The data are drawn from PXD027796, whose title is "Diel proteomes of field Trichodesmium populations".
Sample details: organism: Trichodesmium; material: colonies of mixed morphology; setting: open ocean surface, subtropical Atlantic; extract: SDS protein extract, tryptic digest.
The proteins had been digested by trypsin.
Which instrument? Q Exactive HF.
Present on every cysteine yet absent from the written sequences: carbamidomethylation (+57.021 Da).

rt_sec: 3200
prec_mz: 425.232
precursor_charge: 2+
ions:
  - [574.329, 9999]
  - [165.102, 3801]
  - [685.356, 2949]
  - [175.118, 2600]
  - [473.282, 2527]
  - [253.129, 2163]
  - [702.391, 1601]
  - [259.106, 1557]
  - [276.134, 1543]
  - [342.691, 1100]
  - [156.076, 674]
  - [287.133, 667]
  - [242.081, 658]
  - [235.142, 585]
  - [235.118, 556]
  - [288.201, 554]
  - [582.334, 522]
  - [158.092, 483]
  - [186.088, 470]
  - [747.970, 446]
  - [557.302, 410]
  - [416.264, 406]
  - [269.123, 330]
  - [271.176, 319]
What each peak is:
175.118	y1 +R
288.201	y2 +L
416.264	y3 +Q
473.282	y4 +G
574.329	y5 +T
702.391	y6 +Q
276.134	b2 +FQ
158.092	y1-17
271.176	y2-17
557.302	y5-17
685.356	y6-17
342.691	y6-18^2+
259.106	b2-17
186.088	int. GQ
269.123	int. QTG-18
287.133	int. QTG
Interpretation: FQTGQLR
Match probability: 0.99
Modified residues: none | Chemical formula: C37H60N12O11 | Calculated monoisotopic mass: 848.4505 Da | Share of listed intensity explained: 75% | Precursor neutral mass: 848.449 Da